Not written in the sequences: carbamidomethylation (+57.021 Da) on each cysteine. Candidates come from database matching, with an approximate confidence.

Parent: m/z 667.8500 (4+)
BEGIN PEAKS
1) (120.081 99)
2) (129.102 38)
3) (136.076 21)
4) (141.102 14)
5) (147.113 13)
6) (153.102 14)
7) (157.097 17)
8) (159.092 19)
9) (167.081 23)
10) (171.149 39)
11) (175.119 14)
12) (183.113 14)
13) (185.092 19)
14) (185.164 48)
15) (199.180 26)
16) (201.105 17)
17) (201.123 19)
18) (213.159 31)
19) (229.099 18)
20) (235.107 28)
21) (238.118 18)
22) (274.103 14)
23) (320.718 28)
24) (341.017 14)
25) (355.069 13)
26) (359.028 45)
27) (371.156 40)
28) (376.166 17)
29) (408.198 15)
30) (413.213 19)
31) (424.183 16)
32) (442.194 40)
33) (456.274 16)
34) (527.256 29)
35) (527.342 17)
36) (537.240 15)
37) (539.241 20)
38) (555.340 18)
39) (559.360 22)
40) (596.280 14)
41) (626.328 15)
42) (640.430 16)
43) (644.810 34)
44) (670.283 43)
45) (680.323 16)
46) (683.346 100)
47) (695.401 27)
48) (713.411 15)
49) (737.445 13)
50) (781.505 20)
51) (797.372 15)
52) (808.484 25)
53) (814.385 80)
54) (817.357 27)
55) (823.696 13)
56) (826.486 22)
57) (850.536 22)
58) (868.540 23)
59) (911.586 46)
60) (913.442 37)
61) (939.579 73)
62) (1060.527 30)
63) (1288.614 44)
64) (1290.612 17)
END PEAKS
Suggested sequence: (carb)-GAKRVIISAPSADAPMFVMGVNHEK, probable
PTMs: carbamylation on the N-terminus
Formula: C116H190N34O34S2
Theoretical neutral mass: 2667.3625 Da
Mass error: +3.1 ppm
Share of listed intensity explained: 65%
Cleavages seen: 16 of 24
Taxon: Homo sapiens
Observed mass: 2667.371 Da
Order taken from the database: G1-R4, P10-D13, H23-E24
Fragment matches:
mz,ion
120.08,imm F
129.10,y1-H2O
147.11,y1
157.10,int. GV
167.08,int. PS-H2O
183.11,int. IS-H2O
185.09,int. PS
185.16,int. VI-CO
201.11,int. PM-CO
201.12,int. IS
213.16,int. VI
229.10,int. PM
274.10,int. SAD
371.16,int. PSAD
376.17,int. PMF
408.20,int. GVNH
413.21,y3
442.19,int. PSADA
456.27,b4
527.26,y4
527.34,a5
539.24,int. PSADAP
555.34,b5
596.28,y10++
626.33,y5
644.81,y11++
680.32,y12++
683.35,y6
781.51,b7
797.37,y7-NH3
814.39,y7
850.54,b8-H2O
868.54,b8
913.44,y8
939.58,b9
1060.53,y9
1288.61,y11

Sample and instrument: The sample material stems from Homo sapiens. Fragmentation by HCD.